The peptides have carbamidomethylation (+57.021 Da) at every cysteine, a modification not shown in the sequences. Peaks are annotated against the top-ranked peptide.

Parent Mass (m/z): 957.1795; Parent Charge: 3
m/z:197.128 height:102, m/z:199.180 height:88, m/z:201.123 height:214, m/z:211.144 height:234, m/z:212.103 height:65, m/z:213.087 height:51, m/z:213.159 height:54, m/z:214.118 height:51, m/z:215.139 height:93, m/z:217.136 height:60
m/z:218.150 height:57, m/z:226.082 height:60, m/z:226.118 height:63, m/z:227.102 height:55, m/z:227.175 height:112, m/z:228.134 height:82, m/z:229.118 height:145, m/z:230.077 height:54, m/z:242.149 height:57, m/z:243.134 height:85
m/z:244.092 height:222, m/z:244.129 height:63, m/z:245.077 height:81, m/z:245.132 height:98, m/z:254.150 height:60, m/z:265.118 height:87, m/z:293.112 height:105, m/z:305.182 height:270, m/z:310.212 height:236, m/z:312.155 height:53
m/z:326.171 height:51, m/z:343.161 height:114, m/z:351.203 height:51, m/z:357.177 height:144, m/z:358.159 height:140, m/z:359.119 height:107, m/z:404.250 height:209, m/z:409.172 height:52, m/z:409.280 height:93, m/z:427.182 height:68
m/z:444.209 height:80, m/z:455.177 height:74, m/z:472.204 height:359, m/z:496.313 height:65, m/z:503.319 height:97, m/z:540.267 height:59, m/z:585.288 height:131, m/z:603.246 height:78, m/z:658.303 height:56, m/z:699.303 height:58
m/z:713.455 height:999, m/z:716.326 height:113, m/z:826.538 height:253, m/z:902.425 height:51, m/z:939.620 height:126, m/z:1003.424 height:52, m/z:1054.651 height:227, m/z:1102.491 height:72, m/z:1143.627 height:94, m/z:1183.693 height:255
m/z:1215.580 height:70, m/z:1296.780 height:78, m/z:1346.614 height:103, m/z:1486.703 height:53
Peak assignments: 218.150 y2 +AK, 305.182 y3 +S, 404.250 y4 +V, 503.319 y5 +V, 713.455 y7 +PL, 826.538 y8 +L, 939.620 y9 +L, 1054.651 y10 +D, 1183.693 y11 +E, 1296.780 y12 +L, 229.118 b2 +LD, 343.161 b3 +N, 472.204 b4 +E, 585.288 b5 +I, 716.326 b6 +M, 1486.703 b13, 455.177 b4-17, 699.303 b6-17, 201.123 a2, 444.209 a4, 199.180 LL-28 internal, 211.144 LP internal, 213.159 IV internal, 215.139 EI-28 internal, 217.136 IM-28 internal, 226.082 NE-18 internal, 227.175 LL internal, 230.077 DN internal, 243.134 EI internal, 244.092 NE internal, 244.129 DK internal, 245.077 DE internal, 245.132 IM internal, 310.212 PLV internal, 357.177 NEI internal, 358.159 LED internal, 359.119 DNE internal, 409.280 PLVV internal, 496.313 PLVVS internal
Proposed peptide: LDNEIMIVDKDEASLEDLLPLVVSAK (0.99)
PTMs: none | Share of listed intensity explained: 78% | Source protein: Ktr system potassium uptake protein A (ktrA, C7G7C0) | Position in protein: 23-48 | Species: Roseburia intestinalis | Neutral mass: 2868.517 Da

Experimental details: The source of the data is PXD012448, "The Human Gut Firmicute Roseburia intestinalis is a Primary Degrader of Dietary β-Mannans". Source organism: Roseburia intestinalis L1-82. Mid-exponential cultures; bead-beating lysis, TCA precipitation, SDS-PAGE cut into five slices, in-gel tryptic digestion, C18 ZipTip desalting; nanoLC-MS/MS on Q Exactive; MaxQuant label-free quantification. The sample: strain: L1-82; genome: PRJNA30005; medium: YCFA with 0.5% glucose; time: mid-exponential phase. Proteins were cut into peptides with trypsin. Run on Q Exactive, fragmented with HCD.